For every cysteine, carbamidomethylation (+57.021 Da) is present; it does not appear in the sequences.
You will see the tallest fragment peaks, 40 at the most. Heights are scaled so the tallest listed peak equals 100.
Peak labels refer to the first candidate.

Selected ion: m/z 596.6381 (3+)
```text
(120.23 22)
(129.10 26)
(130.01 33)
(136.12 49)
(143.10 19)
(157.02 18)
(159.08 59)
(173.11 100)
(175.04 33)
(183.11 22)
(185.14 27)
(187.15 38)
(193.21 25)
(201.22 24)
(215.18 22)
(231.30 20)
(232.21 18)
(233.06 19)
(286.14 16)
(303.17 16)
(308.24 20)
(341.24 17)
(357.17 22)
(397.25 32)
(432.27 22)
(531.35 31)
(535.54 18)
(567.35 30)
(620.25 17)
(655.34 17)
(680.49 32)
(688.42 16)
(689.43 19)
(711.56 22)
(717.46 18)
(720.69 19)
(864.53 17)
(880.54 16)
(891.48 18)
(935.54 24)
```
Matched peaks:
mz,ion
120.23,imm. F
129.10,y1-H2O
215.18,b2-H2O
233.06,b2
397.25,y3
432.27,b7-H2O 2+
567.35,y5
680.49,y6
Putative peptide: MTEEQFDQVIAVHLK
Probability correct: 0.90
Other contenders: -
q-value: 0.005
Order not shown by the fragments: M1-T2, E3-V9, A11-V12, H13-K15

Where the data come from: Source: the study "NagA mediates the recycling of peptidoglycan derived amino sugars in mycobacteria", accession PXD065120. This sample is of Mycolicibacterium smegmatis origin. The sample: material: whole cells; medium: Middlebrook 7H9; time: mid-exponential phase (OD600 0.8); genotype: wild type. The proteins were cleaved with trypsin. The experiment used Orbitrap Fusion as its mass spectrometer. Fragment masses are of low resolution, good to about 0.5 m/z.